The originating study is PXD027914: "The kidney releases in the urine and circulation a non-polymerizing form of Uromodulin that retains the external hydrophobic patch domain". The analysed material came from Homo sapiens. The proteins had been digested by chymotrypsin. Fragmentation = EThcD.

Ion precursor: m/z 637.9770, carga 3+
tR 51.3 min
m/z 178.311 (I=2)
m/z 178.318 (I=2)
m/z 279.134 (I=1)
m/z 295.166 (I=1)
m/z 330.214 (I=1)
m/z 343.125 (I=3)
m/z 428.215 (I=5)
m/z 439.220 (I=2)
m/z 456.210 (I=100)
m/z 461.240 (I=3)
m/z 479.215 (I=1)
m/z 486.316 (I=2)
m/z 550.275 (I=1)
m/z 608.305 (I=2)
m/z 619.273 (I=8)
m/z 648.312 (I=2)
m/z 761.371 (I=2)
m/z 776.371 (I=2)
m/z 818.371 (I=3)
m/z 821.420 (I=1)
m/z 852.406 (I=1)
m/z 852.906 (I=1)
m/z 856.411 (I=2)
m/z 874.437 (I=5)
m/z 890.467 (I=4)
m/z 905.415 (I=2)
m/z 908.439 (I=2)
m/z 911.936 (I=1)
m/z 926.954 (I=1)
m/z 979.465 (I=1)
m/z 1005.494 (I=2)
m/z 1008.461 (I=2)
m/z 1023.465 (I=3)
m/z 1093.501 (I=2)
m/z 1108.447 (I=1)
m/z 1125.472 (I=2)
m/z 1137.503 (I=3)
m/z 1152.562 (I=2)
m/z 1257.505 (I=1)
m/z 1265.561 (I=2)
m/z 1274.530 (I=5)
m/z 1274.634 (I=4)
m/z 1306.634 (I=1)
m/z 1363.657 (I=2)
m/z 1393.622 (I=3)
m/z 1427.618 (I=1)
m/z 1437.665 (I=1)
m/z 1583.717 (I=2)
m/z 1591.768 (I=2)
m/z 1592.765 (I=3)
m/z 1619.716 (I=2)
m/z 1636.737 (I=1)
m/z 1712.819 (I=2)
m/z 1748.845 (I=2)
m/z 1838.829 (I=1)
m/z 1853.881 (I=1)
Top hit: SPKRFPC[+57.0215]DFGPGEVRY, 99%
Mods: carbamidomethylation on C7
Formula: C86H126N24O24S
Cleavages seen: 10 of 15
Protein match: FRAS1-related extracellular matrix protein 2 (FREM2, Q5SZK8)
Position in protein: 123-138
Protein's organism: Homo sapiens
Neutral mass: 1910.909 Da
Residues whose order the peaks leave open: S1-P2, F5-C7, G10-P11, E13-V14
Peak labels: 874.437 c15++ | 428.215 b7-H2O++ | 890.467 c7 | 1592.765 c14 iso1 | 1023.465 z9 | 486.316 c4 | 1591.768 c14 | 1005.494 c8 | 761.371 z7 | 908.439 z8 | 1152.562 c9 | 856.411 z14++ | 1363.657 c12 | 1583.717 z13 | 608.305 z5+H | 1712.819 b15-H2O | 330.214 c3 | 1306.634 c11 | 550.275 z4 | 1427.618 z12